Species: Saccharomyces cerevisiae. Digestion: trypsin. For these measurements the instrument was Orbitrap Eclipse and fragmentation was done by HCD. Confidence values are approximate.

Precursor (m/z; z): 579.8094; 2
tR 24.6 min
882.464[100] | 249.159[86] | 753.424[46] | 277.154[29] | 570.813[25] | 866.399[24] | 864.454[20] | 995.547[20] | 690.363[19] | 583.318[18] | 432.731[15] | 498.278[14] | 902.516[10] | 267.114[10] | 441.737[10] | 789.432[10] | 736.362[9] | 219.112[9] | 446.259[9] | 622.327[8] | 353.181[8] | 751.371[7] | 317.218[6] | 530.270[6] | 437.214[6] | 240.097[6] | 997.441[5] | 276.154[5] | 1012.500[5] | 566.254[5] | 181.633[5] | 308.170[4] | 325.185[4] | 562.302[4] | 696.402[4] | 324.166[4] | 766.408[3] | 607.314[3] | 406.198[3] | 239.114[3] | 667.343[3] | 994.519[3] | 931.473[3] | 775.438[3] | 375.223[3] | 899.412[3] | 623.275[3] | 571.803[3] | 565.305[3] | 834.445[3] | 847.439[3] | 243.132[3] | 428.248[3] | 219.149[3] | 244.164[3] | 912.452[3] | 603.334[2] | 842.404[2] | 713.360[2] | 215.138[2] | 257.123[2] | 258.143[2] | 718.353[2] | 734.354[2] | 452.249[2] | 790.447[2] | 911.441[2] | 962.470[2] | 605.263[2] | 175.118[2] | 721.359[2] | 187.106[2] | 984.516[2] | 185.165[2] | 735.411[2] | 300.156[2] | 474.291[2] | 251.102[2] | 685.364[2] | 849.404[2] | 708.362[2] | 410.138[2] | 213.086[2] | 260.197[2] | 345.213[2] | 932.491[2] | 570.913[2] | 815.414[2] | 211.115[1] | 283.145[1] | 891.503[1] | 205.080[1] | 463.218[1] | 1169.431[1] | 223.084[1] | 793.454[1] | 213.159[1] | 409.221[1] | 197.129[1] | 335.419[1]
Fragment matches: 260.197 y2 | 317.218 y3 | 446.259 y4 | 583.318 y5 | 696.402 y6 | 753.424 y7 | 882.464 y8 | 441.737 y8++ | 995.547 y9 | 498.278 y9++ | 277.154 b2 | 406.198 b3 | 463.218 b4 | 713.360 b6 | 842.404 b7 | 1012.500 b9 | 428.248 y4-H2O | 565.305 y5-H2O | 735.411 y7-H2O | 864.454 y8-H2O | 432.731 y8-H2O++ | 249.159 a2 | 685.364 a6 | 984.516 a9 | 215.138 internal-LE-CO | 243.132 internal-LE | 300.156 internal-LEG | 308.170 internal-GLH | 437.214 internal-EGLH
Top hit: YLEGLHEGLK
Certainty: 99%
PTMs: none | Calculated monoisotopic mass: 1157.6081 Da | Precursor mass error: -3.3 ppm | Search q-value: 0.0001 | From protein: Low affinity vacuolar monovalent cation/H(+) antiporter (VNX1, P42839) | Species: Saccharomyces cerevisiae | Precursor neutral mass: 1157.604 Da
Probably co-isolated: QQLVSEVVEK (2+, m/z 579.82): 257.123 b2 | 276.154 y2 | 375.223 y3 | 474.291 y4 | 603.334 y5 | 690.363 y6 | 789.432 y7 | 902.516 y8